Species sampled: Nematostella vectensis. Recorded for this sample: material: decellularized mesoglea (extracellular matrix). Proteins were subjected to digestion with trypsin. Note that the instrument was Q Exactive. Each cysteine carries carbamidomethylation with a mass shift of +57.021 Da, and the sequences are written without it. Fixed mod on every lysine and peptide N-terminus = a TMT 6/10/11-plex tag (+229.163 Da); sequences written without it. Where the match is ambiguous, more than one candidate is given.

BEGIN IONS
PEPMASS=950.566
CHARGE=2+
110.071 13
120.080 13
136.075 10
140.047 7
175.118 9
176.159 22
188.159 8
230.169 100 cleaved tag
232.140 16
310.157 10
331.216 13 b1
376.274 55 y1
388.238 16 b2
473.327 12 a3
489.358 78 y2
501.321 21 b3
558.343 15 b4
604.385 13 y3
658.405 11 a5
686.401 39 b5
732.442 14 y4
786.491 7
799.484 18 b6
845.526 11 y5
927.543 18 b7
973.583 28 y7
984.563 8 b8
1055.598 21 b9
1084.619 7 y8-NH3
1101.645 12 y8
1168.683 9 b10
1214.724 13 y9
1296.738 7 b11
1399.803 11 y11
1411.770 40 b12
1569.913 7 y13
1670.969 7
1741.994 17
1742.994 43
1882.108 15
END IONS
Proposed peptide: TGLGQLQGALQDIK
Match confidence: confident
Mods: only the fixed ones
Intensity explained: 75%
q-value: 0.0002
Source protein: Uncharacterized protein (NEMVEDRAFT_v1g10193, A7SSX1)
Species: Nematostella vectensis
Observed mass: 1899.117 Da